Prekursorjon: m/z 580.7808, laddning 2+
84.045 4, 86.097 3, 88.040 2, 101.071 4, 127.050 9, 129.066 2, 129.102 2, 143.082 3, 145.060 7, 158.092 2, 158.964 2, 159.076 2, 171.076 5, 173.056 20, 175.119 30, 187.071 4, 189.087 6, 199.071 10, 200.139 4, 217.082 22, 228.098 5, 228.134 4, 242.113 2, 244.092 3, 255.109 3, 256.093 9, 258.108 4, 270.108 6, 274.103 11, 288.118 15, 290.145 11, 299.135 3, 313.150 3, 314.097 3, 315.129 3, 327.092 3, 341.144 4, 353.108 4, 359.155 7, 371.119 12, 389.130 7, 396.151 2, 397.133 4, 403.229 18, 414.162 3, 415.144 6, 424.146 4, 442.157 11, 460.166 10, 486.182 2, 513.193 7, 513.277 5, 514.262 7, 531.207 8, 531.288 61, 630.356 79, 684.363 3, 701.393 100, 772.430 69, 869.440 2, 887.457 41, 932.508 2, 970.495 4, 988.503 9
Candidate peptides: {"MEHTMQQKK": "uncertain"}
Explained peaks: 129.10 [y1-18], 84.05 [immonium E-18], 101.07 [immonium Q]

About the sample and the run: The biological material was derived from Candidatus Nitrosocaldus cavascurensis. Conditions of this sample: material: cell membrane fraction; medium: freshwater medium with 1 mM ammonium chloride and 1 mM pyruvate; setting: bioreactor batch culture at 68 °C, pH 7.0; extract: n-dodecyl-beta-D-maltoside solubilized membrane proteins, blue-native PAGE gel bands. The digest was prepared with trypsin. Measurements were performed with Q Exactive HF as the instrument. Multiply charged fragments may be listed at their singly charged m/z, since the data were charge-deconvoluted.